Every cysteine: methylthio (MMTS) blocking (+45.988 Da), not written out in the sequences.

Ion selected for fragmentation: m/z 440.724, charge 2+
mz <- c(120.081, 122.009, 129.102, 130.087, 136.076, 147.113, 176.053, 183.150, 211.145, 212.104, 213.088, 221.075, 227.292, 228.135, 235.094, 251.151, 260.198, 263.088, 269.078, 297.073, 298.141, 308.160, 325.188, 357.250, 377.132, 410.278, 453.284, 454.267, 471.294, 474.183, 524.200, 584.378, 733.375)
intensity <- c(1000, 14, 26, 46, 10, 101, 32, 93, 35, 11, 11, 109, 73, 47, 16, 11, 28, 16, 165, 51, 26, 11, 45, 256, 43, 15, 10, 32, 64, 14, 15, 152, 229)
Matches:
  FCLNPIK, confident, 99%
Mods: only the fixed ones
Formula: C40H65N9O9S2
Calculated mass: 879.4347 Da
Intensity explained: 89%
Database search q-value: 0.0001
Observed mass: 879.433 Da
Peak assignments:
- imm. F, 120.081
- y_3, 357.250
- y_6, 733.375
- a_2, 269.078
- y_5, 584.378
- y_1, 147.113
- int(PI-CO), 183.150
- y_4, 471.294
- b_2, 297.073
- int(LN), 228.135
- y_1-NH3, 130.087
- int(LNP), 325.188
- int(CLN), 377.132
- int(PI), 211.145
- y_4-NH3, 454.267
- y_2, 260.198
- y_1-H2O, 129.102
- int(CL-CO), 235.094
- int(CL), 263.088
- b_4, 524.200
- int(CLNP), 474.183
- int(NP), 212.104
- y_4-H2O, 453.284

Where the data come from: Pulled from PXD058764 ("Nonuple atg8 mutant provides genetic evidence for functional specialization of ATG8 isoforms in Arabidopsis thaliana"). The specimen is from Arabidopsis thaliana. Sample conditions: strain: Col-0; material: seedlings, 7-day-old; extract: streptavidin pull-down of biotinylated proteins, on-bead trypsin digest. Peptides were generated by digestion with trypsin. Spectra were recorded on Orbitrap Exploris 480 using HCD fragmentation.